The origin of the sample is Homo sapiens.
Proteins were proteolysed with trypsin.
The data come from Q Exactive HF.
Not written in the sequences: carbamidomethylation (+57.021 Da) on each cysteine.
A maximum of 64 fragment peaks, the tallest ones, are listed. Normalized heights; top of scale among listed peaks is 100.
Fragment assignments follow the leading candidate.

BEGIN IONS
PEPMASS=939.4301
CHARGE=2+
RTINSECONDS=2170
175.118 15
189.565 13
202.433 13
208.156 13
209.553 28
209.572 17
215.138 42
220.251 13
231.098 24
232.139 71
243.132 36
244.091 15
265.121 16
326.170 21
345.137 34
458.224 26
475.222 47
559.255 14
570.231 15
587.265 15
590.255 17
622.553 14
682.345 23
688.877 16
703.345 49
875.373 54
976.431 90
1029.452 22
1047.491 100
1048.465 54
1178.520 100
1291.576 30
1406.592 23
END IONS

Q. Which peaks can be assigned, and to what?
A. 175.118 (y1), 232.139 (y2), 475.222 (y4), 590.255 (y5), 703.345 (y6), 875.373 (y8), 976.431 (y9), 1178.520 (y11), 1291.576 (y12), 243.132 (b2), 587.265 (b5), 1029.452 (y10-H2O), 326.170 (b3-H2O), 570.231 (b5-NH3), 682.345 (b6-H2O), 215.138 (a2), 231.098 (int. TE), 244.091 (int. EN), 345.137 (int. TEN), 458.224 (int. ITEN)

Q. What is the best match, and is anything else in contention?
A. EITENLMATGDLDQDGR, 99%

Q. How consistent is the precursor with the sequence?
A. Expected m/z 939.4309; deviation -0.9 ppm.

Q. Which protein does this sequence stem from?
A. Plastin-2 (LCP1, P13796), residues 52 to 68.

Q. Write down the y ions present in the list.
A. y1, y2, y4, y5, y6, y8, y9, y11 and y12.

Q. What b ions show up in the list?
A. b2 and b5.